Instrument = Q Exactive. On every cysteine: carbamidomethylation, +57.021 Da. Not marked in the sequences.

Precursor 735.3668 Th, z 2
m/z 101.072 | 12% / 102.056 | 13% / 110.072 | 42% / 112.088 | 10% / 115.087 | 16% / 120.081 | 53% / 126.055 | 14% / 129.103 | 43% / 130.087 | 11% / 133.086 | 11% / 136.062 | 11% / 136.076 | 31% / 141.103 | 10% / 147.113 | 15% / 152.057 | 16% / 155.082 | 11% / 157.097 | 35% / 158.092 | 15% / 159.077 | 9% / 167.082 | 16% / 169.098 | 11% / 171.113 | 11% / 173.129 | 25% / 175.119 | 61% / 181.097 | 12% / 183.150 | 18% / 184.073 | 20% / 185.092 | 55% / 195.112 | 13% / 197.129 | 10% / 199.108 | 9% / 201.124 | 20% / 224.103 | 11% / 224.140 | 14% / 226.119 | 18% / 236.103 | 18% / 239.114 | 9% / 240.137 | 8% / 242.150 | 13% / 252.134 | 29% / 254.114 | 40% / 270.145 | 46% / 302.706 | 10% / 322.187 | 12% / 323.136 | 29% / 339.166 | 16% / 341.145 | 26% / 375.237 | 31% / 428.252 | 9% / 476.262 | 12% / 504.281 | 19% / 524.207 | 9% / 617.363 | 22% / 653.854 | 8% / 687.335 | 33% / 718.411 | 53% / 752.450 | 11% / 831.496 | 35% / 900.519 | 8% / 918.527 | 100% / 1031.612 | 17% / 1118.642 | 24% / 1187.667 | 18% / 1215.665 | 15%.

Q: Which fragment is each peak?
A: 175.119 is y1 +R | 375.237 is y3 +SL | 504.281 is y4 +E | 617.363 is y5 +L | 718.411 is y6 +T | 831.496 is y7 +L | 918.527 is y8 +S | 1031.612 is y9 +L | 1118.642 is y10 +S | 185.092 is b2 +SP | 158.092 is y1-NH3 | 900.519 is y8-H2O | 1187.667 is y11-H3PO4 | 167.082 is b2-H2O | 254.114 is b3-H3PO4 | 341.145 is b4-H3PO4 | 157.097 is a2 | 173.129 is internal SL-CO | 201.124 is internal SL | 102.056 is Imm-E | 112.088 is Imm-R-NH3

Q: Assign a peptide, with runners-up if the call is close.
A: SPS[Phospho]SLSLTLESLR (probable, 85%); else S[Phospho]PSSLSLTLESLR (outside chance, 10%)

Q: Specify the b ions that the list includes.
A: b2.

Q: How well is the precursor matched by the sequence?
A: We calculate m/z 735.3660, so the error is +1.1 ppm.